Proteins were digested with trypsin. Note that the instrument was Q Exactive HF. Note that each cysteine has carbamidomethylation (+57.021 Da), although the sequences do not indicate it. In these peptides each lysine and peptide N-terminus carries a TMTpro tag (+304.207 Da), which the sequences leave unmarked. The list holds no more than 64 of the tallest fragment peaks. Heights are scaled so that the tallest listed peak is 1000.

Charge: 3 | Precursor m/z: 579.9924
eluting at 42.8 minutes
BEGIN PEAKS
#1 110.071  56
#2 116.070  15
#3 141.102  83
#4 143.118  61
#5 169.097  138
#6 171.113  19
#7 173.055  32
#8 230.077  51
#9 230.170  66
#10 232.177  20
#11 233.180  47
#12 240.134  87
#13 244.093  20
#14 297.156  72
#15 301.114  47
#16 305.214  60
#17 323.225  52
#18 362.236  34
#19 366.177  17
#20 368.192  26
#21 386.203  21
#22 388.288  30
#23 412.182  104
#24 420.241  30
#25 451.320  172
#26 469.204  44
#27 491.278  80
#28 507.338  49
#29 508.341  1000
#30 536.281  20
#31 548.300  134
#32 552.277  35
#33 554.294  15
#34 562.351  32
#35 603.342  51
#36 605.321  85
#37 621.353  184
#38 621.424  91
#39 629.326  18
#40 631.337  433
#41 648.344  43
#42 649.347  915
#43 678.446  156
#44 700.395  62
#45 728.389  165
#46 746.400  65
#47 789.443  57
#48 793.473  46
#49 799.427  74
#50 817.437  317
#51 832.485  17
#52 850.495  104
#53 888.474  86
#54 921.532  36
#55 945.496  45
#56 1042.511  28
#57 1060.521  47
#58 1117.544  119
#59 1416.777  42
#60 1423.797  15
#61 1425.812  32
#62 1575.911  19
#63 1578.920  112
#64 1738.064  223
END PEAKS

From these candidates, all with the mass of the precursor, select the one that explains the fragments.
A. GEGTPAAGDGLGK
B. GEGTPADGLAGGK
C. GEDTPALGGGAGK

Answer: A
Matched b and y ions per candidate: 17 for A, 9 for B and 4 for C.

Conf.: 99%
Peak assignments: internal PA-CO 141.102; internal GL-CO 143.118; internal PA 169.097; internal GL 171.113; internal GD 173.055; internal GDG 230.077; internal PAA 240.134; internal AGD 244.093; internal PAAG 297.156; internal AGDG 301.114; intact tag 305.214; b1 362.236; internal PAAGD 412.182; y1 451.320; internal PAAGDG 469.204; b2 491.278; y2 508.341; b3 548.300; a4 621.353; y3 621.424; b4-H2O 631.337; b4 649.347; y4 678.446; b5-H2O 728.389; b5 746.400; a6 789.443; y5 793.473; b6-H2O 799.427; b6 817.437; y6-H2O 832.485; y6 850.495; b7 888.474; y7 921.532; b8 945.496; b9-H2O 1042.511; b9 1060.521; b10 1117.544